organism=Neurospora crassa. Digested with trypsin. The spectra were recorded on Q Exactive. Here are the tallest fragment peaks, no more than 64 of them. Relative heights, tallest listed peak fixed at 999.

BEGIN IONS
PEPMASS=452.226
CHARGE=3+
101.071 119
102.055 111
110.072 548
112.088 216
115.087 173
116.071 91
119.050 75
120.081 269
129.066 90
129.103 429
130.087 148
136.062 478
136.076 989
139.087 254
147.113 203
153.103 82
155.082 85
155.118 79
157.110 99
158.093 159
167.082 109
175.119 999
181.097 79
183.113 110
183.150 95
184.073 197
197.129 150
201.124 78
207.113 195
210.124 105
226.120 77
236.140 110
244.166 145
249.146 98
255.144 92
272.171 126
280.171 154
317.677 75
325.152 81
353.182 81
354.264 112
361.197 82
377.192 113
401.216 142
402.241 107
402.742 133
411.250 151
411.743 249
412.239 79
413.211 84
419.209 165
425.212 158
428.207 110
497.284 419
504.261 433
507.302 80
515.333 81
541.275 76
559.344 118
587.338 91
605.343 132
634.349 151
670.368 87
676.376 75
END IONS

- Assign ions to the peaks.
  175.119 y(1), 272.171 y(2), 497.284 y(4), 249.146 y(4)^2, 634.349 y(5), 317.677 y(5)^2, 157.110 y(1)-H2O, 158.093 y(1)-NH3, 255.144 y(2)-NH3, 184.073 b(2)-H3PO4, 101.071 immonium Q, 110.072 immonium H, 112.088 immonium R-NH3

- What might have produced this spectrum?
  NS[Phospho]LNLVHPQPR
Probability: 0.99

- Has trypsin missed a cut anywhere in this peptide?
  Missed sites: 0.

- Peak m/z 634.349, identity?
  The identity of the m/z 634.349 peak is y(5): the last 5 residues (HPQPR), charge 1+.